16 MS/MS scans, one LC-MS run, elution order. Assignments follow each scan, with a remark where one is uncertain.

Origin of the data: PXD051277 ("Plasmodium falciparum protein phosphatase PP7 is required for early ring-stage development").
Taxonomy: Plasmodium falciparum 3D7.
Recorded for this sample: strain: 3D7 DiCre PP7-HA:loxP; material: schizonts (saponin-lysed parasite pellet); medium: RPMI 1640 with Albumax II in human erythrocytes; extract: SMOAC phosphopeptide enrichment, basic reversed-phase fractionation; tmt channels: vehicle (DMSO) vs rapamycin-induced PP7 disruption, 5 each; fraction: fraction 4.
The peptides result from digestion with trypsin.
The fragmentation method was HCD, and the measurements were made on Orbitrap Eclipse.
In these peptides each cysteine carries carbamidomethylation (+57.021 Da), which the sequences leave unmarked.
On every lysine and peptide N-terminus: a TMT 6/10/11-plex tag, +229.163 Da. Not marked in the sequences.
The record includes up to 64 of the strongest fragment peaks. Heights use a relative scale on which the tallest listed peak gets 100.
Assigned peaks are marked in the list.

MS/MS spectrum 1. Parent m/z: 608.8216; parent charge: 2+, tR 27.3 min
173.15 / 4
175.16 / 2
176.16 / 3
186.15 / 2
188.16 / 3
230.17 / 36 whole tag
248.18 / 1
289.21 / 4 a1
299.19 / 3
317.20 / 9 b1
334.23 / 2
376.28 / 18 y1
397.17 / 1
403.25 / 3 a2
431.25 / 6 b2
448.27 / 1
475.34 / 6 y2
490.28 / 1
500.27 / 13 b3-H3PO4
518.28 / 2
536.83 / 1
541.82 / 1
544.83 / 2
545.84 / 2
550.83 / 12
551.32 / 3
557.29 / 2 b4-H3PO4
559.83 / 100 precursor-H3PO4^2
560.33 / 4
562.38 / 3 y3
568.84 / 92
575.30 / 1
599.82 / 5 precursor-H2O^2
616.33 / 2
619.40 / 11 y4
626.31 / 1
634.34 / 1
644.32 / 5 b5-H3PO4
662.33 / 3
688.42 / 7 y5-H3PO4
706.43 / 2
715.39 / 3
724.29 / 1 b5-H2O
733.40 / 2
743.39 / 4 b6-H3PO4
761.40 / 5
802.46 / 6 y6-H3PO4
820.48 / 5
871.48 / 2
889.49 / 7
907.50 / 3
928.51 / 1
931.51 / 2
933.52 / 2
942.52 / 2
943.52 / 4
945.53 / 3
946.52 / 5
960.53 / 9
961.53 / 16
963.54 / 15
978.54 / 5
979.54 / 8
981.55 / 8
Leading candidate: SNS(+79.97)GSVK, 0.80; or S(+79.97)NSGSVK, 0.15
Taxon: Plasmodium falciparum; Neutral mass: 1215.629 Da

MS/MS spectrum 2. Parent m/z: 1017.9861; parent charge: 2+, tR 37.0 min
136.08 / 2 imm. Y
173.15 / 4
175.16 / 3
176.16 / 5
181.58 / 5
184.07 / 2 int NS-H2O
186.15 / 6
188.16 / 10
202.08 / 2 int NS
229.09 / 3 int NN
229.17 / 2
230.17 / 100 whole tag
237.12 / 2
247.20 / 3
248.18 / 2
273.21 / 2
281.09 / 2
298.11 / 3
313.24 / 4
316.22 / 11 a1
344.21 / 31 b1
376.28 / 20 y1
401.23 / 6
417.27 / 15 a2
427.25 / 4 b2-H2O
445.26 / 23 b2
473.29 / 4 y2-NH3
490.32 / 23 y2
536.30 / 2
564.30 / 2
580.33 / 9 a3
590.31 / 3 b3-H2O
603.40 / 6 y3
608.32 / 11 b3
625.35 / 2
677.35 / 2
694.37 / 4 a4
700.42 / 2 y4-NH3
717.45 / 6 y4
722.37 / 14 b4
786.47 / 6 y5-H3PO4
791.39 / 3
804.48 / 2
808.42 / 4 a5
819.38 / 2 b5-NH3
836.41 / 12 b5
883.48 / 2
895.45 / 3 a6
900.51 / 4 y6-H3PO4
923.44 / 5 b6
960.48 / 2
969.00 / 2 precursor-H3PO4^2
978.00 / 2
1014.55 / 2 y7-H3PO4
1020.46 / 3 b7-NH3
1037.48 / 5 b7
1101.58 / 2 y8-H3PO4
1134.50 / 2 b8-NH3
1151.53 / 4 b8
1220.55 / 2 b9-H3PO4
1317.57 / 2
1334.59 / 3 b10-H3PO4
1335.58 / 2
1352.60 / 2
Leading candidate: NTYNNSNNS(+79.97)NINK, 0.99
Taxon: Plasmodium falciparum; Neutral mass: 2033.958 Da; Residues the ladder does not order: none

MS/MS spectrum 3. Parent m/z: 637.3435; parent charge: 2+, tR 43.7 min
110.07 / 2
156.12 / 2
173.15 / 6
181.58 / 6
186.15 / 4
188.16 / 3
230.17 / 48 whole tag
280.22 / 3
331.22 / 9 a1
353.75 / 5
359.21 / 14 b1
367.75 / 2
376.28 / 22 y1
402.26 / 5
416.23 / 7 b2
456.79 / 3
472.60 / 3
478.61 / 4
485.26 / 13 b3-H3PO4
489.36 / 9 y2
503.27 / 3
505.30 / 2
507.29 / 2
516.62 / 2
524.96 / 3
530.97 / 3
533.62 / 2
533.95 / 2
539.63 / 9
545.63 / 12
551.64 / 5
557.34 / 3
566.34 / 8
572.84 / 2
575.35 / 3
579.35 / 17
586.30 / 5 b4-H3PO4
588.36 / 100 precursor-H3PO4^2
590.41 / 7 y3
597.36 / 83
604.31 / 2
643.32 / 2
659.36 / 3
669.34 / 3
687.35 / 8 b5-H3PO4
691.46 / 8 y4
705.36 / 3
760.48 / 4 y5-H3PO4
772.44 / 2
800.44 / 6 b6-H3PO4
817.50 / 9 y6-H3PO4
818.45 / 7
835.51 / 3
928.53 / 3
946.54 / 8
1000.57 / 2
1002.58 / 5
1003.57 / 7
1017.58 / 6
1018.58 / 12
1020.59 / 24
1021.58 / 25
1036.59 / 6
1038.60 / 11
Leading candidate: EGS(+79.97)TTLK, 0.80; or EGST(+79.97)TLK, 0.15
Taxon: Plasmodium falciparum; Neutral mass: 1272.672 Da

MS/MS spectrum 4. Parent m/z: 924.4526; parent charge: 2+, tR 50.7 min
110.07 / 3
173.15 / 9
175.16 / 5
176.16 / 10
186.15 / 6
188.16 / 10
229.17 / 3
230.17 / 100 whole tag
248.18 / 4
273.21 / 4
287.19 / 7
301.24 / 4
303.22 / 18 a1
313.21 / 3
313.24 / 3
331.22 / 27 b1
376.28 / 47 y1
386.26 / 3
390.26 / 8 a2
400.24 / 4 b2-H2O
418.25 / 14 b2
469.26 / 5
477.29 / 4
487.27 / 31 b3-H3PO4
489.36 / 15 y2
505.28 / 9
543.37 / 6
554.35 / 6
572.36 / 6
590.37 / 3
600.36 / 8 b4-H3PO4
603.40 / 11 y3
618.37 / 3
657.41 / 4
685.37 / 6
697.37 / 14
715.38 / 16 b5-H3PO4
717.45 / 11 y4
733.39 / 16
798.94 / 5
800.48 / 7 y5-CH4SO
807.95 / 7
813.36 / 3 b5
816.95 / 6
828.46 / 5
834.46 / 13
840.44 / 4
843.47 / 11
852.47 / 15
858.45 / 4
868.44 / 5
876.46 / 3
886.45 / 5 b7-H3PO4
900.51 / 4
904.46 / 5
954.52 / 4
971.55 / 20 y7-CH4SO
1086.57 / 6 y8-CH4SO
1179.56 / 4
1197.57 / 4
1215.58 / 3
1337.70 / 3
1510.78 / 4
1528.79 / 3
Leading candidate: TSS(+79.97)IDGNM(+15.99)NNIK, 0.95
Taxon: Plasmodium falciparum; Neutral mass: 1846.891 Da; Residues the ladder does not order: S3-D5, G6-M8

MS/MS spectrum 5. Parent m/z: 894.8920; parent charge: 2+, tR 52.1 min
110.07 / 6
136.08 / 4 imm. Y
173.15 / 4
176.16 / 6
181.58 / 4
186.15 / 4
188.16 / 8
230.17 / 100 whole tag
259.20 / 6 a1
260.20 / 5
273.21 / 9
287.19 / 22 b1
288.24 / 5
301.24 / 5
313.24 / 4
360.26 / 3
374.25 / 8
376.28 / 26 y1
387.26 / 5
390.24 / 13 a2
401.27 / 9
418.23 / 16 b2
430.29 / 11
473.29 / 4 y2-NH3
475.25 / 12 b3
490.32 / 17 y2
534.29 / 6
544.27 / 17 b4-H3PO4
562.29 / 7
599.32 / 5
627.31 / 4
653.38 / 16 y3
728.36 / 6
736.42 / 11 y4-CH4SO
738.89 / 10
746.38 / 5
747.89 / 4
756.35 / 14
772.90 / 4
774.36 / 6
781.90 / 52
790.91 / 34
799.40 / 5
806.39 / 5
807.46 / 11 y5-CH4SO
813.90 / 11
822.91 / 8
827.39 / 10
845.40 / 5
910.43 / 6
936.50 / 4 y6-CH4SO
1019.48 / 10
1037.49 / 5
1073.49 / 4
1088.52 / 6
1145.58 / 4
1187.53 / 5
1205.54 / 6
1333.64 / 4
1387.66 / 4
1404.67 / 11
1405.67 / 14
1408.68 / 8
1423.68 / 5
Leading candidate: GMGS(+79.97)M(+15.99)EAM(+15.99)YNK, 0.98
Taxon: Plasmodium falciparum; Neutral mass: 1787.769 Da; Residues the ladder does not order: S4-M8

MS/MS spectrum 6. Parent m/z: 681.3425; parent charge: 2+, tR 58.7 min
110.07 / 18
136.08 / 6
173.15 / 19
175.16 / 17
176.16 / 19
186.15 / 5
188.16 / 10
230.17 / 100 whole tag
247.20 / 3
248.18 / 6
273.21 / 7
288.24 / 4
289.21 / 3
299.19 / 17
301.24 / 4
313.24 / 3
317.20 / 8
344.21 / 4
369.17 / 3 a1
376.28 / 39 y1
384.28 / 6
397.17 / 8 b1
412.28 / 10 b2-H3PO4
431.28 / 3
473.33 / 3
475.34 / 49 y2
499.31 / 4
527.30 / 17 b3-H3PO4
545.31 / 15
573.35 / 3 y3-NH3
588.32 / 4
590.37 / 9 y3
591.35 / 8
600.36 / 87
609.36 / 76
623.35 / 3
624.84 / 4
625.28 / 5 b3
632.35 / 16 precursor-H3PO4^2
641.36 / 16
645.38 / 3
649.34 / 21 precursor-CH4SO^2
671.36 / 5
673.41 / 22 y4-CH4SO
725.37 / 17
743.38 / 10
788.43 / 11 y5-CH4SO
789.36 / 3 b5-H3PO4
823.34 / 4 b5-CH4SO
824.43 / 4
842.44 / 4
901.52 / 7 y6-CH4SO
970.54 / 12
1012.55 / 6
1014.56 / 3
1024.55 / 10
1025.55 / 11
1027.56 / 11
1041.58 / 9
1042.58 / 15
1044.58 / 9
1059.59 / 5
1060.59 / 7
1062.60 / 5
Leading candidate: S(+79.97)LDM(+15.99)DVK, 0.99
Taxon: Plasmodium falciparum; Neutral mass: 1360.670 Da; Residues the ladder does not order: L2-D3

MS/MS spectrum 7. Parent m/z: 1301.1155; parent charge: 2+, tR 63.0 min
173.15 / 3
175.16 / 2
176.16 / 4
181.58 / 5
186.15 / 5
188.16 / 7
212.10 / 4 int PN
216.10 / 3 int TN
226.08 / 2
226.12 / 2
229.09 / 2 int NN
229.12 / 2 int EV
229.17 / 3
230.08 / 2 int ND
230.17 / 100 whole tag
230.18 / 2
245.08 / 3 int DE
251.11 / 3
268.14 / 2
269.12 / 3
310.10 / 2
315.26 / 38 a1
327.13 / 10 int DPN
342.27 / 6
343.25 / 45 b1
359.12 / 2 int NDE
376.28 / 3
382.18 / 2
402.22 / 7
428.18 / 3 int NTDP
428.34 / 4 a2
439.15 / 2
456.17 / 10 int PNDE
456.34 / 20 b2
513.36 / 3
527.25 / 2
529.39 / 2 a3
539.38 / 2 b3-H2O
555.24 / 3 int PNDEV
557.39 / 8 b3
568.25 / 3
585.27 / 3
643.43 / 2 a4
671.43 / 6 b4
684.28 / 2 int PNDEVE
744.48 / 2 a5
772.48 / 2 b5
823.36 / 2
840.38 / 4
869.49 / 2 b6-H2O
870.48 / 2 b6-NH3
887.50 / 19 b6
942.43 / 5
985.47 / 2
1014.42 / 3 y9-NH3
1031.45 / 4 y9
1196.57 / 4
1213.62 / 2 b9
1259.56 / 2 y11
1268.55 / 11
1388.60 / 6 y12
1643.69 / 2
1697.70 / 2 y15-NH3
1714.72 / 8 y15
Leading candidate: ILTNTDPNDEVERQNADNNEA, 0.90
Taxon: Plasmodium falciparum; Neutral mass: 2600.216 Da; Residues the ladder does not order: P7-D9, V11-E12, R13-A21

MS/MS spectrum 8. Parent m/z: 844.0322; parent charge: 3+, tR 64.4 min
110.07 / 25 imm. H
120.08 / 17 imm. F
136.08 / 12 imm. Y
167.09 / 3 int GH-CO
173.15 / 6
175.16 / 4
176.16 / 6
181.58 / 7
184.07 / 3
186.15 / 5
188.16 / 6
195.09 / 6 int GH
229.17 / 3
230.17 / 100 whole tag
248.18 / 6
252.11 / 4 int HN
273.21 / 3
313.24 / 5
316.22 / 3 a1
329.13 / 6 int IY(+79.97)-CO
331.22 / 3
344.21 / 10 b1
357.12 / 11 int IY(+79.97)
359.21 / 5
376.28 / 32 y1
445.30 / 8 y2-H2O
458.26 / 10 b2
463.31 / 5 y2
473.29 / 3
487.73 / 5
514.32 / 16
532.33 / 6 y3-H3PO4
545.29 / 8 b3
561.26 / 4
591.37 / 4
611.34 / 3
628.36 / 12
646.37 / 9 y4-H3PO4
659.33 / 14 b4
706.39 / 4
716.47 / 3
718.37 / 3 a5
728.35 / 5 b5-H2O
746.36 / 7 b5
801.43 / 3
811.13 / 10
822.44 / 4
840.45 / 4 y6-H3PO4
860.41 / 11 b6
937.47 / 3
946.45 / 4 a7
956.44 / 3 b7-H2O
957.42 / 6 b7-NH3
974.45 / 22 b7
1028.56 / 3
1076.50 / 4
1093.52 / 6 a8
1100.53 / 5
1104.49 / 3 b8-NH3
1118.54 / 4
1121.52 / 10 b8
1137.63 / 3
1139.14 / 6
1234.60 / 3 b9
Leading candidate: NNSNSNNFIY(+79.97)DGHNS(+79.97)SK, 0.80; or NNSNSNNFIY(+79.97)DGHNSS(+79.97)K, 0.20
Taxon: Plasmodium falciparum; Neutral mass: 2529.075 Da

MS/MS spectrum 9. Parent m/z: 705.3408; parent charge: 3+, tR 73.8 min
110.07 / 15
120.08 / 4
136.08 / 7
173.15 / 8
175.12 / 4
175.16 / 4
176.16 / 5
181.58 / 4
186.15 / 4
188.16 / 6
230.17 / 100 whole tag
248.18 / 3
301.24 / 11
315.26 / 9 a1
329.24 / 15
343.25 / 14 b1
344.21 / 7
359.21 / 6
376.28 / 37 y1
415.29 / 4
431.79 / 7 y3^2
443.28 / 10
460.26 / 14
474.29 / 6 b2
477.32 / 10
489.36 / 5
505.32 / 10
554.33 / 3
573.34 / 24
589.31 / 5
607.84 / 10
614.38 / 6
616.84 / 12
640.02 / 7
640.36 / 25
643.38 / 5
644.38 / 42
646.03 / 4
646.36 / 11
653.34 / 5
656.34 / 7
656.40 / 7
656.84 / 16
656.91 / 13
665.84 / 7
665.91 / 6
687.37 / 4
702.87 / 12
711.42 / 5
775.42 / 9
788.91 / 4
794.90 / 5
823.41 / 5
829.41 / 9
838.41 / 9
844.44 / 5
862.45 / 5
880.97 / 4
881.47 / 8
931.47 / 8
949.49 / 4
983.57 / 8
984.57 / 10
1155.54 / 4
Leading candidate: IMAT(+79.97)S(+79.97)DEDEKK, 0.90
Taxon: Plasmodium falciparum; Neutral mass: 2113.001 Da; Residues the ladder does not order: A3-D8, E9-K10

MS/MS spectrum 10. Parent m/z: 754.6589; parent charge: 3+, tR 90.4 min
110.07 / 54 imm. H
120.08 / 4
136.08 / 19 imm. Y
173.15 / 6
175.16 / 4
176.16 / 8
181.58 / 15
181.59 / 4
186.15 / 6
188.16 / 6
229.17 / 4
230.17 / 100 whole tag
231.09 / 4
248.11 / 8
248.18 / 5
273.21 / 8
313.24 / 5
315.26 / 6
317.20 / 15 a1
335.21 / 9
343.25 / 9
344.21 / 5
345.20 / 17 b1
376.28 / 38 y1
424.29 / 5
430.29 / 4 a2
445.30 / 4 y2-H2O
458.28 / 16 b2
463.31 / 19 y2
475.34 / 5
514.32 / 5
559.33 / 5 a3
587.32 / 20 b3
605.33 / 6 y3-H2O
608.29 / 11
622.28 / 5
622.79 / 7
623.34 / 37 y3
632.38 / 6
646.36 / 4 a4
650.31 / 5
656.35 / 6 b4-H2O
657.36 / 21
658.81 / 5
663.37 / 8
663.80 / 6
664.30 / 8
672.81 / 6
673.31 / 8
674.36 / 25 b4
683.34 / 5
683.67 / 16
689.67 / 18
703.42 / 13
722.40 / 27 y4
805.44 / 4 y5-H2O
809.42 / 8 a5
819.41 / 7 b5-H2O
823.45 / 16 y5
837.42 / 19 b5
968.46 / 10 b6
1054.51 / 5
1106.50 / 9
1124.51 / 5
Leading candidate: DLESYMS(+79.97)S(+79.97)HTVCSK, 0.85; or DLESYMSS(+79.97)HT(+79.97)VCSK, 0.05; or DLESYMS(+79.97)SHT(+79.97)VCSK, 0.05
Taxon: Plasmodium falciparum; Neutral mass: 2260.955 Da; Residues the ladder does not order: S7-H9

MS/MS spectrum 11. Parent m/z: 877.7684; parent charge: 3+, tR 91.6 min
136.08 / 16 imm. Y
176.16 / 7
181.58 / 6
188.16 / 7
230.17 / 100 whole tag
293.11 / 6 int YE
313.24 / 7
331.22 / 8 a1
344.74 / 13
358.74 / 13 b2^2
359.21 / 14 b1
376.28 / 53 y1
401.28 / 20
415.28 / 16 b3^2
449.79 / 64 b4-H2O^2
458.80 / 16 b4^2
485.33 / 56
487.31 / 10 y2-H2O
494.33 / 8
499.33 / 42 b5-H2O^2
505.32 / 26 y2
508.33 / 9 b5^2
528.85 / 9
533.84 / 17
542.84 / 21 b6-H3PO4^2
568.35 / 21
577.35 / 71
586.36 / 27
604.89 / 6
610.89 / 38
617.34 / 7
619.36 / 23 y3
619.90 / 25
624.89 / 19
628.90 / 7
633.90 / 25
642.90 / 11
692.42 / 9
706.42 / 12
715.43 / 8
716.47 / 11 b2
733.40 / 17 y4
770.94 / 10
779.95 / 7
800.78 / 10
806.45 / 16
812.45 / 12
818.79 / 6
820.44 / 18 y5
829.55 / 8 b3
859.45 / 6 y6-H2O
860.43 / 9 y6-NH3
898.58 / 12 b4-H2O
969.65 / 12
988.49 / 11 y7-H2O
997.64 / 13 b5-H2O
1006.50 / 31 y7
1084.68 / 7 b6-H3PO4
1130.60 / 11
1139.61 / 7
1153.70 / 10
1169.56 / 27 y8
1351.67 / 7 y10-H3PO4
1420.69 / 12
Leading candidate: EKLSVS(+79.97)S(+79.97)IYEGSNNEK, 0.30; or EKLSVS(+79.97)SIY(+79.97)EGSNNEK, 0.25; or EKLS(+79.97)VSS(+79.97)IYEGSNNEK, 0.20; or EKLS(+79.97)VSSIY(+79.97)EGSNNEK, 0.20
Taxon: Plasmodium falciparum; Neutral mass: 2630.283 Da

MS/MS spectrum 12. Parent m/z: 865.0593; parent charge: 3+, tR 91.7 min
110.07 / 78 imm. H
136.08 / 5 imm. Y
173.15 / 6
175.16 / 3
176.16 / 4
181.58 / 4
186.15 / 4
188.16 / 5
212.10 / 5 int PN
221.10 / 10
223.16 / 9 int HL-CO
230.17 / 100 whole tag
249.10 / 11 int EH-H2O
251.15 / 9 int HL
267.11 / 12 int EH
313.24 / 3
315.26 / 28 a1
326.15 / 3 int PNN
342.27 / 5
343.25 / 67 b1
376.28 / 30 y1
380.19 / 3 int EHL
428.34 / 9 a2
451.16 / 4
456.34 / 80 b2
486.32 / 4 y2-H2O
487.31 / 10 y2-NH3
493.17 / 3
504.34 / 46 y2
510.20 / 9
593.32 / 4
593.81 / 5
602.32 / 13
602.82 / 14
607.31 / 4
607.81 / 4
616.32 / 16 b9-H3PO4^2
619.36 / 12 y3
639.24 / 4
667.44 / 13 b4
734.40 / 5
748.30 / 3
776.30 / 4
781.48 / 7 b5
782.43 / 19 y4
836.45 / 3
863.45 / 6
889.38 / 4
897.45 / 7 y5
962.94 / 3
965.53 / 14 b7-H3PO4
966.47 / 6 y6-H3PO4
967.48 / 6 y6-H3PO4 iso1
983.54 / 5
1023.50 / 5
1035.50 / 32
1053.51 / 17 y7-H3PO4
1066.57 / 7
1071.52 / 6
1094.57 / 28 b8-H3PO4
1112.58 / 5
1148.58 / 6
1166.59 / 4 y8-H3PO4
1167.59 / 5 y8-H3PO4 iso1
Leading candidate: IIPNNS(+79.97)DEHLSS(+79.97)DYDQK, 0.80; or IIPNNS(+79.97)DEHLS(+79.97)SDYDQK, 0.15
Taxon: Plasmodium falciparum; Neutral mass: 2592.156 Da

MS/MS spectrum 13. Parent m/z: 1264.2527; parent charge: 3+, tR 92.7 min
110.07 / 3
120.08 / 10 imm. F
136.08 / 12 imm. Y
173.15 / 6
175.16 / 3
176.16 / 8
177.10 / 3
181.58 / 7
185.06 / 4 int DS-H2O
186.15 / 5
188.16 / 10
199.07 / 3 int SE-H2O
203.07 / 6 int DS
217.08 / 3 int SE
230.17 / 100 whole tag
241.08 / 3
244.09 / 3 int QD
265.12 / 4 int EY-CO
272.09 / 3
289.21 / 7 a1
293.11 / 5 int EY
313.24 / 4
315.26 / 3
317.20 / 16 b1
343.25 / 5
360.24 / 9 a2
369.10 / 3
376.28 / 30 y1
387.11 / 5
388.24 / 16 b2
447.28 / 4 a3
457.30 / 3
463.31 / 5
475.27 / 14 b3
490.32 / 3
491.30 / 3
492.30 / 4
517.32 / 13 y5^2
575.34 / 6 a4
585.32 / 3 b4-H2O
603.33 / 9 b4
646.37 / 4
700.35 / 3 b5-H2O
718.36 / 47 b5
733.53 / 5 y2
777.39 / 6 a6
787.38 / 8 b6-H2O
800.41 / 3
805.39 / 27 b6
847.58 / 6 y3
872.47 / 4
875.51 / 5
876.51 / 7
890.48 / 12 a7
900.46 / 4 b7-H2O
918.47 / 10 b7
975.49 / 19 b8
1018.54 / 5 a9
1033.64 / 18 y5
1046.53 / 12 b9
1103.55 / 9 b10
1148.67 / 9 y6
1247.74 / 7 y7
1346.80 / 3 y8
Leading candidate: SASQDSLGAGFS(+79.97)DSDSDSEYEVVDGENKK, 0.25; or SASQDSLGAGFSDSDSDSEY(+79.97)EVVDGENKK, 0.20; or SASQDSLGAGFSDS(+79.97)DSDSEYEVVDGENKK, 0.20; or SASQDSLGAGFSDSDS(+79.97)DSEYEVVDGENKK, 0.20
Neutral mass: 3789.736 Da

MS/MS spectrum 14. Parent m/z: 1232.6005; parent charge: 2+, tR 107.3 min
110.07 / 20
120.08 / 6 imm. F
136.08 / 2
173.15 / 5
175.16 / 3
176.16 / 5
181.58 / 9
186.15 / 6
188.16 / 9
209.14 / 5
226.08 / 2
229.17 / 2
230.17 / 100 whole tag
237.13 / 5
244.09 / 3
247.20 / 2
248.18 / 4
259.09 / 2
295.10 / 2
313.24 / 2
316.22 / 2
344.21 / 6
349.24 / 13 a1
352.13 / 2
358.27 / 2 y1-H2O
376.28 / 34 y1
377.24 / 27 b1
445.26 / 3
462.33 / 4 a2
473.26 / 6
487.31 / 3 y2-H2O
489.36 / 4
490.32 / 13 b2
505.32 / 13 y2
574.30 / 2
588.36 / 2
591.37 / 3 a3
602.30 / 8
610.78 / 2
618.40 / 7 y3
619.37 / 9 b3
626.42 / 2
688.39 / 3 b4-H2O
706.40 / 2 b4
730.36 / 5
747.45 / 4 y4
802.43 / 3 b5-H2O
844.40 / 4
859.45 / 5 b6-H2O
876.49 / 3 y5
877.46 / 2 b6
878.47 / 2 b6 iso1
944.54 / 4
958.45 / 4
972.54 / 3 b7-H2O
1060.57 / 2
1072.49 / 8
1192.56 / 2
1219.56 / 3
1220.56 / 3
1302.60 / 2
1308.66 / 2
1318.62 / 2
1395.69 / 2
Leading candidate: FLESNGLS(+79.97)TSNEEEIEK, 0.40; or FLES(+79.97)NGLSTSNEEEIEK, 0.20; or FLESNGLSTS(+79.97)NEEEIEK, 0.20; or FLESNGLST(+79.97)SNEEEIEK, 0.20
Neutral mass: 2463.186 Da

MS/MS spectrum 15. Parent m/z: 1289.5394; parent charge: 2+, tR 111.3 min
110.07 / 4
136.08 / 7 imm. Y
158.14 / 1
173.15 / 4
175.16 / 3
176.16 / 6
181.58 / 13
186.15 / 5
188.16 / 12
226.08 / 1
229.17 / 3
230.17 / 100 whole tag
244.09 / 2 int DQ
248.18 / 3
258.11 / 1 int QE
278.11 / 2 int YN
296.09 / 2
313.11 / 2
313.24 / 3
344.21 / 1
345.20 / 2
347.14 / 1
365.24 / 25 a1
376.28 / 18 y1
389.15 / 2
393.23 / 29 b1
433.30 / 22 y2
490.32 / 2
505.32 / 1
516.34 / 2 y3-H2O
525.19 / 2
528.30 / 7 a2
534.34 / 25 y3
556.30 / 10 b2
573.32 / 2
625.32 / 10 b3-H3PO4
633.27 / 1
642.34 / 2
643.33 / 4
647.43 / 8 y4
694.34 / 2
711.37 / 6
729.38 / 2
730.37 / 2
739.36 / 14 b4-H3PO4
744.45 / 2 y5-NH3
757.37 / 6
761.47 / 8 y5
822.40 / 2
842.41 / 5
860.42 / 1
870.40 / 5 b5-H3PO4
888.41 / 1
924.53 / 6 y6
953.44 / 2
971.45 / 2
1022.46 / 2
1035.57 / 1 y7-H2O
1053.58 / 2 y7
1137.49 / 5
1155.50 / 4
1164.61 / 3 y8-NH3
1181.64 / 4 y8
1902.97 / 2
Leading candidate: YYS(+79.97)NMM(+15.99)S(+79.97)DQEYNITGK, 0.95
Taxon: Plasmodium falciparum; Neutral mass: 2577.064 Da; Residues the ladder does not order: S3-D8

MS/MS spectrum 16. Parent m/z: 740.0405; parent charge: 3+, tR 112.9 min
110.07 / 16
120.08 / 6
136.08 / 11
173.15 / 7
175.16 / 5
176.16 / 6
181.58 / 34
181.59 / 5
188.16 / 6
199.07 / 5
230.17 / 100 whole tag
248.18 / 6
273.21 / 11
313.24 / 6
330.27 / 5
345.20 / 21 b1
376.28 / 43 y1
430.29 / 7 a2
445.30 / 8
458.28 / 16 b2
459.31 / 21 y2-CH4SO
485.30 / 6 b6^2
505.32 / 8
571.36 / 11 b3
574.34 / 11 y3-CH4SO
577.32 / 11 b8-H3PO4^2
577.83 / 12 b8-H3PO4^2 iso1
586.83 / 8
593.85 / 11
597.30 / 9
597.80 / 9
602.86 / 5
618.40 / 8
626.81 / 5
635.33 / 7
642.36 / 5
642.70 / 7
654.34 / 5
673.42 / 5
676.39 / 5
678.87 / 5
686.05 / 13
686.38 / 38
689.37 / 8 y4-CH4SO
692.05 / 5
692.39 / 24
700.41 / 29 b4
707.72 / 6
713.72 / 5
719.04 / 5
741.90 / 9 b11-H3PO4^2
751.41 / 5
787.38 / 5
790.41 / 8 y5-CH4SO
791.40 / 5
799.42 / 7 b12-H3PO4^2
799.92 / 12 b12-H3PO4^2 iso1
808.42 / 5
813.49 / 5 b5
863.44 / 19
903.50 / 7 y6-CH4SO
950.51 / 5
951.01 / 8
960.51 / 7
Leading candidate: DIIEIRS(+79.97)DLTDDM(+15.99)K, 0.90; or DIIEIRSDLT(+79.97)DDM(+15.99)K, 0.05
Taxon: Plasmodium falciparum; Neutral mass: 2217.100 Da; Residues the ladder does not order: S7-M13